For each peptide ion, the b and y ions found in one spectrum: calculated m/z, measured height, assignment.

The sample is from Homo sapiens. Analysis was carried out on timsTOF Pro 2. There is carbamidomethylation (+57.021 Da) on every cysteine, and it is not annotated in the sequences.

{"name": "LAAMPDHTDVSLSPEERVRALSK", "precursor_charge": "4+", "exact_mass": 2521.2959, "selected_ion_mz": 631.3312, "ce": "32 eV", "x": [479.793, 1068.556, 636.357, 785.949, 626.306, 893.987, 847.391, 736.415, 256.166, 692.899, 843.463, 962.516, 569.763, 1020.029], "i": [100, 90, 79, 63, 62, 49, 49, 47, 45, 44, 32, 30, 10, 9], "ann": ["y_8^2", "y_19^2", "y_11^2", "y_14^2", "b_12^2", "y_16^2", "b_16^2", "y_13^2", "b_3", "y_12^2", "y_15^2", "y_17^2", "b_11^2", "y_18^2"]}

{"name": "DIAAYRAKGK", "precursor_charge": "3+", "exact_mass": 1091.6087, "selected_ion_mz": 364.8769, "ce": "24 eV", "x": [432.756, 397.238, 559.367, 722.431, 793.468, 864.505], "i": [100, 92, 80, 70, 63, 7], "ann": ["y_8^2", "y_7^2", "y_5", "y_6", "y_7", "y_8"]}

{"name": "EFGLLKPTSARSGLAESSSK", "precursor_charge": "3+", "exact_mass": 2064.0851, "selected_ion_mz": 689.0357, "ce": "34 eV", "x": [916.481, 753.400, 894.994, 829.449, 672.867, 560.308, 809.942, 689.352, 321.177, 408.209, 447.224, 334.140, 640.826, 865.426, 537.251, 234.145, 959.997, 764.928, 644.356, 872.965, 778.394, 688.403], "i": [100, 85, 76, 75, 73, 71, 71, 69, 68, 68, 57, 56, 50, 50, 47, 46, 41, 36, 35, 28, 24, 15], "ann": ["b_18^2", "y_15^2", "y_18^2", "b_16^2", "b_13^2", "b_5", "y_16^2", "y_14^2", "y_3", "y_4", "b_4", "b_3", "y_13^2", "y_9", "y_5", "y_2", "b_19^2", "b_15^2", "b_12^2", "b_17^2", "y_8", "b_6"]}

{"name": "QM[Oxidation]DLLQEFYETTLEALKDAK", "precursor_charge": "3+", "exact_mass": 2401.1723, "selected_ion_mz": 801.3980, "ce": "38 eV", "x": [764.898, 574.356, 774.436, 1089.615, 645.393, 444.263, 494.787, 391.128, 893.449, 949.991, 617.296, 1528.789, 609.832, 874.398, 691.364, 461.272, 504.212, 1064.046, 1021.466, 829.420, 1218.658, 887.520, 1006.533, 545.311, 1184.529, 276.101, 988.567, 1313.572, 1657.832, 745.355], "i": [100, 89, 66, 65, 58, 54, 54, 51, 49, 48, 48, 46, 44, 43, 42, 42, 40, 40, 38, 37, 37, 32, 32, 31, 29, 28, 27, 27, 17, 14], "ann": ["y_13^2", "y_5", "y_7", "y_10", "y_6", "y_8^2", "y_9^2", "b_3", "y_15^2", "y_16^2", "b_5", "y_13", "y_11^2", "b_7", "y_12^2", "y_4", "b_4", "y_18^2", "b_8", "y_14^2", "y_11", "y_8", "y_17^2", "y_10^2", "b_9", "b_2", "y_9", "b_10", "y_14", "b_6"]}

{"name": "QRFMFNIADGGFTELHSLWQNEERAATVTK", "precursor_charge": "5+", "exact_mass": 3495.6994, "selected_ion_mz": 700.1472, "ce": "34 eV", "x": [824.387, 710.344, 412.697, 559.794, 875.495, 1006.513, 885.450, 623.823, 504.758, 716.863, 941.992, 469.239, 743.351, 1187.593, 248.160, 816.921, 590.351, 773.405, 1159.082, 1130.572, 937.471, 1280.625, 1057.037, 448.277, 1118.580, 1004.537, 432.235, 563.276, 1311.613, 1237.578, 1545.802, 373.730], "i": [100, 79, 67, 65, 62, 62, 53, 52, 51, 49, 47, 46, 45, 44, 43, 38, 37, 37, 37, 35, 33, 32, 32, 31, 31, 28, 26, 22, 17, 17, 10, 9], "ann": ["b_6", "b_5", "b_6^2", "y_10^2", "y_8", "y_17^2", "y_15^2", "y_11^2", "b_8^2", "y_12^2", "y_16^2", "b_7^2", "b_13^2", "y_21^2", "y_2", "y_14^2", "y_6", "y_13^2", "y_20^2", "y_19^2", "b_7", "y_23^2", "y_18^2", "y_4", "y_10", "y_9", "b_3", "b_4", "b_22^2", "b_11", "y_13", "y_7^2"]}

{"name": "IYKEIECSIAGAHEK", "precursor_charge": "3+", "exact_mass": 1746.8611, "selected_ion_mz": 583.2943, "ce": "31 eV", "x": [612.310, 541.273, 725.394, 468.728, 647.376, 413.214, 551.253, 812.426, 388.713, 484.251, 306.659, 512.244, 271.140, 972.457, 801.385, 736.864, 1023.482, 672.317, 736.364, 405.250, 817.896, 936.450, 276.155, 406.717, 1136.566, 776.419, 1101.499, 1214.583, 277.155, 534.292, 486.732, 568.786], "i": [100, 59, 55, 34, 31, 28, 23, 23, 22, 21, 20, 20, 20, 20, 18, 18, 17, 15, 14, 14, 14, 13, 12, 12, 12, 11, 10, 9, 8, 8, 1, 1], "ann": ["y_6", "y_5", "y_7", "b_7^2", "b_5", "y_3", "y_10^2", "y_8", "b_6^2", "y_4", "y_6^2", "b_8^2", "y_5^2", "y_9", "b_14^2", "b_13^2", "b_8", "y_12^2", "y_13^2", "b_3", "y_14^2", "b_7", "y_2", "y_8^2", "b_9", "b_6", "y_10", "y_11", "b_2", "b_4", "y_9^2", "b_9^2"]}

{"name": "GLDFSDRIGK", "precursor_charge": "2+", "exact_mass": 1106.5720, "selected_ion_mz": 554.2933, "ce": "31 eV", "x": [433.208, 961.474, 822.447, 675.378, 635.267, 286.140, 937.474, 791.368, 588.346, 904.452], "i": [100, 92, 77, 77, 70, 69, 69, 59, 58, 50], "ann": ["b_4", "b_9", "y_7", "y_6", "b_6", "b_3", "y_8", "b_7", "y_5", "b_8"]}